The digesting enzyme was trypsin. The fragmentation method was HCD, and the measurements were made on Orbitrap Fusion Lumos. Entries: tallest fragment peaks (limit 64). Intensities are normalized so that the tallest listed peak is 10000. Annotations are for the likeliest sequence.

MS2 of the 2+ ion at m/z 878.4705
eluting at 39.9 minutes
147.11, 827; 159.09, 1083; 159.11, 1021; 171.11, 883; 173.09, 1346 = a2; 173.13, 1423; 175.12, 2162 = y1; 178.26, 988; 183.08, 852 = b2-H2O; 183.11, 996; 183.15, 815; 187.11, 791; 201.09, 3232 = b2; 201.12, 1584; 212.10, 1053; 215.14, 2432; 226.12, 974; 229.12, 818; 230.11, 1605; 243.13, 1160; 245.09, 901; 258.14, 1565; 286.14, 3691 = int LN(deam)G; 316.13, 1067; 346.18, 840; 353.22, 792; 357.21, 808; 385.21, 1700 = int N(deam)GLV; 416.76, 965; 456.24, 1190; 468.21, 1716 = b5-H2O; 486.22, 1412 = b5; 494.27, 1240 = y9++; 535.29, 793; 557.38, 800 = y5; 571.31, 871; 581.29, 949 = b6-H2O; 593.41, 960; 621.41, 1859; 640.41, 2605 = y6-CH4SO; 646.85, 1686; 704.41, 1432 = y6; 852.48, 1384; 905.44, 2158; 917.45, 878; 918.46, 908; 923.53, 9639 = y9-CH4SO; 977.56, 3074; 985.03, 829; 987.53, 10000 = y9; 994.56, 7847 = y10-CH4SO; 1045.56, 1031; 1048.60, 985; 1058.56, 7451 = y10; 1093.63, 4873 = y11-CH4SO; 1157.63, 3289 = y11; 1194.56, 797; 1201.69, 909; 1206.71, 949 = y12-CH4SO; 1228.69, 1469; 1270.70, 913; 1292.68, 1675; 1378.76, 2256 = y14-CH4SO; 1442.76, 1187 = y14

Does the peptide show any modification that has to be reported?
Yes, this peptide carries deamidation on N4 and oxidation on M12.

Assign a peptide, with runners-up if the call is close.
EALN(deam)GLVAPADM(ox)GLIVR
Conf.: 98%

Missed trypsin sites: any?
No missed sites.

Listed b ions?
b2 and b5.

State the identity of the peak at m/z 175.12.
m/z 175.12 is assigned as y1, that is, the last residue (R), charge 1+.